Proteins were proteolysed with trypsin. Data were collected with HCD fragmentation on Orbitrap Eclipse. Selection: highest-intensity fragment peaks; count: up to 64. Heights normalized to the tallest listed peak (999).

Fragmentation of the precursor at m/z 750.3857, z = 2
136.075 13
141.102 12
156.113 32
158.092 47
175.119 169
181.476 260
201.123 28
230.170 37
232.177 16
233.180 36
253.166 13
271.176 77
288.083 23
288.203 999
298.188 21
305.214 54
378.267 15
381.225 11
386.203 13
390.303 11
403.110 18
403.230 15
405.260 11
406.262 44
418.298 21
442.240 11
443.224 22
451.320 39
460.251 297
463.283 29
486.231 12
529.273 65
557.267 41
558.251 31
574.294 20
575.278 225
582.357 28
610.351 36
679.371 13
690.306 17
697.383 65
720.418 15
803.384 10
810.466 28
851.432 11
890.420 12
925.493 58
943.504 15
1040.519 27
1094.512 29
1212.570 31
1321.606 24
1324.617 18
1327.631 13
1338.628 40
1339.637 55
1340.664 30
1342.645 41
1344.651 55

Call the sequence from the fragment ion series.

Precursor: m/z 750.3857; charge: 2+; neutral mass: 1498.757 Da.

y series, read from the C-terminus, starting from water plus a proton (19.018):
y1 175.119: +156.101 = R
y2 288.203: +113.084 = L/I
y3 403.230: +115.027 = D
y4 460.251: +57.021 = G
y5 575.278: +115.027 = possibly D
y6 690.306: +115.028 = D
y7 803.384: +113.078 = L/I
y8 890.420: +87.036 = S
y10 1094.512: +204.092 = a mass that would fit F + G
Gap between the last y ion and the whole peptide (MH+): 405.25 = T with the terminal +304.21

In the b series, reading runs from the N-terminus and begins at a proton (1.007):
b1 406.262: +405.255 = T with the terminal +304.21
b2 463.283: +57.021 = G
b3 610.351: +147.068 = F
b4 697.383: +87.032 = S
b5 810.466: +113.083 = L/I
b6 925.493: +115.027 = D
b7 1040.519: +115.026 = possibly D
b9 1212.570: +172.051 = a mass that would fit D + G
From the final b ion to the full peptide (MH+, water subtracted): 269.18 = a mass that would fit L/I + R

The steps fix [+304.2071]-TGFSLD[115.026 Da]GDLR, where a mass stands for residues that they leave open. L = Leu or Ile.

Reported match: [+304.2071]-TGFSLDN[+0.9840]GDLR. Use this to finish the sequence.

115.026: N[+0.9840], 115.027 by calculation
The whole peptide comes to 1498.759 Da, against 1498.757 measured.

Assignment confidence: 0.99
Assigned peaks:
- 288.203: y2
- 460.251: y4
- 575.278: y5
- 175.119: y1
- 271.176: y2-17
- 697.383: b4
- 925.493: b6
- 305.214: whole tag
- 158.092: y1-17
- 406.262: b1
- 557.267: y5-18
- 610.351: b3
- 558.251: y5-17
- 1212.570: b9
- 1094.512: y10
- 463.283: b2
- 582.357: a3
- 810.466: b5
- 201.123: internal SL
- 1040.519: b7
- 288.083: internal DN[+0.9840]G
- 443.224: y4-17
- 403.110: internal DN[+0.9840]GD
- 690.306: y6
- 378.267: a1
- 403.230: y3
- 386.203: y3-17
- 679.371: b4-18
- 890.420: y8
- 442.240: y4-18
- 803.384: y7